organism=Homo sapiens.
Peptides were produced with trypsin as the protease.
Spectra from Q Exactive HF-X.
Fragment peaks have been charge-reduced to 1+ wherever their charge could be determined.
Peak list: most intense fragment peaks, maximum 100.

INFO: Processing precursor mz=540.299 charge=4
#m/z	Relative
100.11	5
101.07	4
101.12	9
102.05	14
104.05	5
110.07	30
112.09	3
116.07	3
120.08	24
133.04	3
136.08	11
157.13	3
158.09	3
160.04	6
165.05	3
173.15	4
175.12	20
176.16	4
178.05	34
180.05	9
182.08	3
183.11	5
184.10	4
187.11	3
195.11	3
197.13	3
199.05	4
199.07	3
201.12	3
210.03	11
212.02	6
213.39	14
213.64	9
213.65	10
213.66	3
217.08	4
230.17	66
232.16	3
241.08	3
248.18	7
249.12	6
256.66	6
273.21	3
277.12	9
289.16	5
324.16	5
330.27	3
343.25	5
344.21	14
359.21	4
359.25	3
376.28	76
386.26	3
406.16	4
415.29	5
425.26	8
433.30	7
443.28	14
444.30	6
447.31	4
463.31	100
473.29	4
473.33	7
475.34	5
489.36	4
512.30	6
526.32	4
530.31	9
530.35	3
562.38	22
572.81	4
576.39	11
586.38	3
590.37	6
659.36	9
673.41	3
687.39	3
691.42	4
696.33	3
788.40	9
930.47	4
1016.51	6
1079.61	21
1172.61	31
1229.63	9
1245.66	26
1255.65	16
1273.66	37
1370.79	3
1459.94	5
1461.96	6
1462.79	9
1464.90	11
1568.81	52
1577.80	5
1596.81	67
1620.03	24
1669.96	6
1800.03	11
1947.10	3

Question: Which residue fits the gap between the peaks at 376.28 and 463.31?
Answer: Measured gap 87.03 versus residue mass 87.03: a match to serine (S).

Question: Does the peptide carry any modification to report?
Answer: Yes, specifically a TMT 6/10/11-plex tag on the N-terminus and a TMT 6/10/11-plex tag on K15.

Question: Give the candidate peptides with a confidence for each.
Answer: (tmt)-NVSEELDRTPPEVSK(tmt)
ID confidence: 99%

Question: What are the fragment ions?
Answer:
- imm(E), 102.05
- imm(R-NH3), 112.09
- whole tag, 230.17
- y2²⁺, 232.16
- int PPE, 324.16
- b1, 344.21
- y1-NH3, 359.25
- y1, 376.28
- a2, 415.29
- b2, 443.28
- y2, 463.31
- b3-H2O, 512.30
- b3, 530.31
- y3, 562.38
- b4, 659.36
- y4-H2O, 673.41
- y4, 691.42
- b5, 788.40
- b7, 1016.51
- b8, 1172.61
- a9, 1245.66
- b9-H2O, 1255.65
- b9, 1273.66
- y10, 1370.79
- a12, 1568.81
- b12, 1596.81

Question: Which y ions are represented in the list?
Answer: y1, y2, y3, y4 and y10.

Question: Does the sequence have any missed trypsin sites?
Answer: missed=1; after R8.

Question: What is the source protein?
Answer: Splicing factor 3B subunit 3 (SF3B3, Q15393), residues 1192 to 1206.

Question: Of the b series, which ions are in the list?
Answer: b1, b2, b3, b4, b5, b7, b8, b9 and b12.